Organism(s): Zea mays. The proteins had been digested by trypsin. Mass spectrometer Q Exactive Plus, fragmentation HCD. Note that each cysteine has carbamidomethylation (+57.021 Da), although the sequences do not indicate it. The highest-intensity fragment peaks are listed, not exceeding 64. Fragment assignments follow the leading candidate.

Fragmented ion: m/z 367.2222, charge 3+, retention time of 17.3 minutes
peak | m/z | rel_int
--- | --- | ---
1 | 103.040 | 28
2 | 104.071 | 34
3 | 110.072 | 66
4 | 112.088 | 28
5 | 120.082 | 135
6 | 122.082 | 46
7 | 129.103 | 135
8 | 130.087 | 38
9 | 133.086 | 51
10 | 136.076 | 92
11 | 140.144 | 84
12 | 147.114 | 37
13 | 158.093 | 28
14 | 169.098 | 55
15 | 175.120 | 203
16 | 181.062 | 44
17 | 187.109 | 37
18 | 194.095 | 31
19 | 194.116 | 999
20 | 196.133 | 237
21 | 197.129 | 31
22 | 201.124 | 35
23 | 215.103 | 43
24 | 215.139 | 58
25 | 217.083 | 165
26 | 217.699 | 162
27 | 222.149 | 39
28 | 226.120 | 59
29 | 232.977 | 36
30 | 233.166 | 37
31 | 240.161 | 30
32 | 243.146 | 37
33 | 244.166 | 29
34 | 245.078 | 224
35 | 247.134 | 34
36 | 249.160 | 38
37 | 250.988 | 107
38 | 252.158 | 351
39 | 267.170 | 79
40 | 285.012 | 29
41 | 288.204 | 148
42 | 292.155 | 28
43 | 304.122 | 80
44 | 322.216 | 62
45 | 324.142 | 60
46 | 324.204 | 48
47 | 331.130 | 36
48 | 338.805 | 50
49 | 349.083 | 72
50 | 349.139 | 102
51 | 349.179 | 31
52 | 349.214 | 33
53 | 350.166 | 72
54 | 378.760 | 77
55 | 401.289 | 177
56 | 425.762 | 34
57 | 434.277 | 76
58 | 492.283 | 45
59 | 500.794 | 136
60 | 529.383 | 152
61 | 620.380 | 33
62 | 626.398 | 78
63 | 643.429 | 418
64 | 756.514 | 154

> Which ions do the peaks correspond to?
112.088 = R-NH3 immonium, 158.093 = y1-NH3, 175.120 = y1, 187.109 = a2, 215.103 = b2, 288.204 = y2, 322.216 = y5++, 378.760 = y6++, 401.289 = y3, 434.277 = y7-H2O++, 492.283 = y8-NH3++, 500.794 = y8++, 529.383 = y4, 626.398 = y5-NH3, 643.429 = y5, 756.514 = y6

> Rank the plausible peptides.
VDEINKILR
Probability correct: 99%

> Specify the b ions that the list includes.
b2.

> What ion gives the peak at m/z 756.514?
The m/z 756.514 peak is y6, meaning the last 6 residues (INKILR), charge 1+.

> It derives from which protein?
ATP synthase subunit alpha, chloroplastic (atpA, P05022), residues 6 to 14 (other genes whose proteins hold it: 1).

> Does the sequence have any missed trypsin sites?
The peptide has 1, after K6.